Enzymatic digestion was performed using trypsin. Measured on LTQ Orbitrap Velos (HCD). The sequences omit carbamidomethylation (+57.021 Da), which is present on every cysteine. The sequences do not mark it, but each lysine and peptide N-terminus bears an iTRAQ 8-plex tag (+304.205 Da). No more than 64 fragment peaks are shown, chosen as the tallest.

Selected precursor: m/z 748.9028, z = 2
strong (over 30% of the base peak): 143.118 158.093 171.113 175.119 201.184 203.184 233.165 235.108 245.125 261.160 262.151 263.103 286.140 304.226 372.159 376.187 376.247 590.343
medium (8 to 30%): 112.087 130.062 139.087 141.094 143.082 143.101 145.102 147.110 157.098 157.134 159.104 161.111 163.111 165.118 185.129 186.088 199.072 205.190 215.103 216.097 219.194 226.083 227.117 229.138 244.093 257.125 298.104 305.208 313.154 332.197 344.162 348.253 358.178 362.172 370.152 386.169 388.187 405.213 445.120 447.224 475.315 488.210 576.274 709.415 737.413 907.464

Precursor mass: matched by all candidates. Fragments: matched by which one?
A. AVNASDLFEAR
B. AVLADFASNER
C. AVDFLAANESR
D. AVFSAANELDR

C; AVDFLAANESR. b and y ion matches: 3 for A, 5 for B, 8 for C and 4 for D.

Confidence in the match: 99%
Fragment annotation: y1 = 175.119; y2 = 262.151; y5 = 576.274; y8 = 907.464; b1 = 376.247; b2 = 475.315; b3 = 590.343; b4 = 737.413; y1-NH3 = 158.093; y2-NH3 = 245.125; y4-NH3 = 488.210; a1 = 348.253; a4 = 709.415; int. AAN = 257.125; int. FLA = 332.197; int. VDF = 362.172; int. DFL = 376.187; int. AANE = 386.169; int. DFLA = 447.224; Imm-R-NH3 = 112.087; cleaved tag = 305.208